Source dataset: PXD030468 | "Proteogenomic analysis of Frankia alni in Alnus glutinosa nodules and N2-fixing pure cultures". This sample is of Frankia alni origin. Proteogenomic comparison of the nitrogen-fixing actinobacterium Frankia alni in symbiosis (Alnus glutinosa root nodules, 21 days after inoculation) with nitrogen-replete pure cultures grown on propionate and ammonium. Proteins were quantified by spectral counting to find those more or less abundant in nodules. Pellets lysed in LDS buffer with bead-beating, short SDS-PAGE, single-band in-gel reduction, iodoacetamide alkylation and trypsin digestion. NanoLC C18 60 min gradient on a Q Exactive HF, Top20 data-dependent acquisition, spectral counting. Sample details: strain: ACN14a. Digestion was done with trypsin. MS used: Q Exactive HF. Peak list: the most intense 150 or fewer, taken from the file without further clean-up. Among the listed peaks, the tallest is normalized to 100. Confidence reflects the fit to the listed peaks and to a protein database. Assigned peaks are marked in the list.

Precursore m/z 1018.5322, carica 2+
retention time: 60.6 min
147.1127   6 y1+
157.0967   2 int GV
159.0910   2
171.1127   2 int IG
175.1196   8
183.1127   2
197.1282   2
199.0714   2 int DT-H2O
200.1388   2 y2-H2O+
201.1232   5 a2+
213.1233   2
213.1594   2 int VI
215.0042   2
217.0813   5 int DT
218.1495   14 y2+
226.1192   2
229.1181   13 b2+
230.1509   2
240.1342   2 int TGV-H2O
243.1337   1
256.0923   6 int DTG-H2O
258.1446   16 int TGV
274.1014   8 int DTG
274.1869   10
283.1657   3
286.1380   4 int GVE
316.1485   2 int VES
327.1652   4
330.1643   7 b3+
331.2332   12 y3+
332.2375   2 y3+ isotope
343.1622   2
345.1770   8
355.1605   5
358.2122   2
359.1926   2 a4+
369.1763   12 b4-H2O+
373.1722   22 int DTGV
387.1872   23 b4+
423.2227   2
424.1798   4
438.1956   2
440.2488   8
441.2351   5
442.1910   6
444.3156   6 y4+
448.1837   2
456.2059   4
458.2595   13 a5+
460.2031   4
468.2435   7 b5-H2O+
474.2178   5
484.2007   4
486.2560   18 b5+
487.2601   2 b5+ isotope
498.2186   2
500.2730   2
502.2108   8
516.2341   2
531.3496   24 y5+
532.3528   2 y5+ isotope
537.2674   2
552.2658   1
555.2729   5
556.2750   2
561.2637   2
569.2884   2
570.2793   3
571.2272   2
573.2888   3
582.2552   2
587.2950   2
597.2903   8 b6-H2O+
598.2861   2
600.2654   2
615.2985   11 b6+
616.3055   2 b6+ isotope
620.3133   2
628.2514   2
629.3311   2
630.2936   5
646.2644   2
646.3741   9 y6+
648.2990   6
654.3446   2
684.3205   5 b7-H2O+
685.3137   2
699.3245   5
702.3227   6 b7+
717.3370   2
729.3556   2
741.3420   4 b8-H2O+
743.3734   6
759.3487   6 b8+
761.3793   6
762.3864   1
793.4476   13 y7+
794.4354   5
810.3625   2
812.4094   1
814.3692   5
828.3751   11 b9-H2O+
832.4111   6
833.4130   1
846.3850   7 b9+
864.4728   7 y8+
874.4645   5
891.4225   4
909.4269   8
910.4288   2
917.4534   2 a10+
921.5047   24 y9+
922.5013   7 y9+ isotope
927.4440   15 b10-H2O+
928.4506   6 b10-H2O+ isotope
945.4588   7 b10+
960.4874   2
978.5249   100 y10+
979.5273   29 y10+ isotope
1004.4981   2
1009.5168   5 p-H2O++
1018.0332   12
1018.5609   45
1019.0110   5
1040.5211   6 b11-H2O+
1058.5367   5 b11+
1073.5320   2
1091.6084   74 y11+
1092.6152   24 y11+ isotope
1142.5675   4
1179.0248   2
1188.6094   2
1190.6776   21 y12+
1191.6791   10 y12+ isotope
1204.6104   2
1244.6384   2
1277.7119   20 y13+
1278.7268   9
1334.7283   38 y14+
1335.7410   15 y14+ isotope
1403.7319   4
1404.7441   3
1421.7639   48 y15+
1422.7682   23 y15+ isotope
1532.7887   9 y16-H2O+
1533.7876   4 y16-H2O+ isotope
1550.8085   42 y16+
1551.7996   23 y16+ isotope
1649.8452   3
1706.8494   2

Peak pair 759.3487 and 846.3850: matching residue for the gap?
The match is serine (S): gap 87.0363, residue mass 87.0320.

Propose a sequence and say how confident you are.
#1 LDTGVESGSVIGGAFDSLLAK	high

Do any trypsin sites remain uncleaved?
No site was missed.